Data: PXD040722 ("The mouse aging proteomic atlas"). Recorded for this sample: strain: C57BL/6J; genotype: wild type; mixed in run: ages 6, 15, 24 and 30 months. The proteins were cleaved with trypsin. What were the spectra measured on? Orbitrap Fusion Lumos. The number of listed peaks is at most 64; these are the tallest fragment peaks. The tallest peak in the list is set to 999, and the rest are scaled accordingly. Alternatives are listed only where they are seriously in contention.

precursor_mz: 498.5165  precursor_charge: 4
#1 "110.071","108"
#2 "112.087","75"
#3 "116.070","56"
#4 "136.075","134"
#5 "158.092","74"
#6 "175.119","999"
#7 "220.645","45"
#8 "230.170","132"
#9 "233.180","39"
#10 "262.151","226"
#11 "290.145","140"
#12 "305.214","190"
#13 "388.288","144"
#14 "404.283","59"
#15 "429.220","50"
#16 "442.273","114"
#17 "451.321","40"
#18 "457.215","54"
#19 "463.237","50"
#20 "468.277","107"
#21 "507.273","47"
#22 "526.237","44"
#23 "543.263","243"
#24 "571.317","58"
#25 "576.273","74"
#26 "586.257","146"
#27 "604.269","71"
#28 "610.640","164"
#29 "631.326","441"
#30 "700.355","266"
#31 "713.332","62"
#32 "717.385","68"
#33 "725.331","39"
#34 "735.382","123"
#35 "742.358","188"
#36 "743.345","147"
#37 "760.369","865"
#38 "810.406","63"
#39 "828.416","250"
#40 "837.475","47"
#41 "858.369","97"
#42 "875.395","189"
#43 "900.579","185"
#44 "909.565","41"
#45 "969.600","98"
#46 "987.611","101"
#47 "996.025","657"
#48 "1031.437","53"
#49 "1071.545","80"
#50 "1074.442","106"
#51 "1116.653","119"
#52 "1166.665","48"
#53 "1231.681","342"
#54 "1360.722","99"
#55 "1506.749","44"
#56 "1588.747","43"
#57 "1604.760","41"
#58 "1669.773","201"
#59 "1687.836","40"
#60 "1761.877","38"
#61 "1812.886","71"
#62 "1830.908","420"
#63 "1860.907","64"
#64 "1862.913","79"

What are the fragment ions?
175.119 y1, 290.145 y2, 631.326 y5, 760.369 y6, 875.395 y7, 468.277 b1, 900.579 b2, 987.611 b3, 1116.653 b4, 1231.681 b5, 1360.722 b6, 158.092 y1-NH3, 429.220 y3-NH3, 543.263 y4-NH3, 742.358 y6-H2O, 743.345 y6-NH3, 858.369 y7-NH3, 1074.442 y9-NH3, 1506.749 y10-NH3, 969.600 b3-H2O, 996.025 precursor^2+, 457.215 internal-ANRD, 112.087 imm. R-NH3, 136.075 imm. Y, 305.214 whole tag

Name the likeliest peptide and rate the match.
[TMTpro]-YK[TMTpro]SEDEANRDR
Confidence: very high

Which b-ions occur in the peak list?
b1, b2, b3, b4, b5 and b6.

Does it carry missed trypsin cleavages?
Yes, 2: after K2 and R9.

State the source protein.
Heat shock-related 70 kDa protein 2 (Hspa2, P17156), residues 528 to 538 (shared; other genes: 1).

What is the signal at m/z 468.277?
Assignment for m/z 468.277: b1, i.e. the first residue (Y), charge 1+.